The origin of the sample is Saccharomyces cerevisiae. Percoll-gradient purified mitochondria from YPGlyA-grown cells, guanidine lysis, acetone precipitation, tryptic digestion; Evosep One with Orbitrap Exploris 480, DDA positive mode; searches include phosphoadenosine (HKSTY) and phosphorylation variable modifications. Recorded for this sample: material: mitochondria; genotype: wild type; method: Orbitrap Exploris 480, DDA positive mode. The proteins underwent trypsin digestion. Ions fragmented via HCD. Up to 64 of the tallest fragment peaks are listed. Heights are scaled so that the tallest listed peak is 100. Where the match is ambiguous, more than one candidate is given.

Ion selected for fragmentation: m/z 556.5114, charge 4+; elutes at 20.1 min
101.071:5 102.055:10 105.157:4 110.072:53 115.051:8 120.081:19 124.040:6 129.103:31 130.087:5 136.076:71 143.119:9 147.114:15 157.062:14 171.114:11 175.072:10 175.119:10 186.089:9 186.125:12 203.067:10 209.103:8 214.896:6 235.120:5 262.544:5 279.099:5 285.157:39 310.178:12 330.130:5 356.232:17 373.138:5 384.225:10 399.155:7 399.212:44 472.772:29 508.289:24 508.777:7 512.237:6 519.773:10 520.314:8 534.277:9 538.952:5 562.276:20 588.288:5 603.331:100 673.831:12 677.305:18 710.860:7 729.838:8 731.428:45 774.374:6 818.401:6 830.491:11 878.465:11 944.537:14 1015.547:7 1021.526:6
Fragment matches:
102.055	immonium E
110.072	immonium H
129.103	y(1)-H2O
130.087	y(1)-NH3
136.076	immonium Y
147.114	y(1)
310.178	y(2)
330.130	internal-AEE
399.212	b(4)
520.314	y(4)
562.276	b(5)
673.831	y(11)²⁺
677.305	b(6)
729.838	y(12)-NH3²⁺
878.465	y(7)
Peptide: RGANYDAEEMAHDDKPLYK
P(correct): 90%
Alternative assignments: none found
Mods: none | Chemical formula: C95H143N27O33S | Theoretical neutral mass: 2222.0062 Da | Precursor mass error: +4.6 ppm | Explained intensity: 38% | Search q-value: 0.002 | Protein: High-affinity hexose transporter HXT6 (HXT6, P39003) | Position in protein: 546-564 | Stretches of unproven order: R1-N4, A7-E8, E9-H12, D13-K15, P16-L17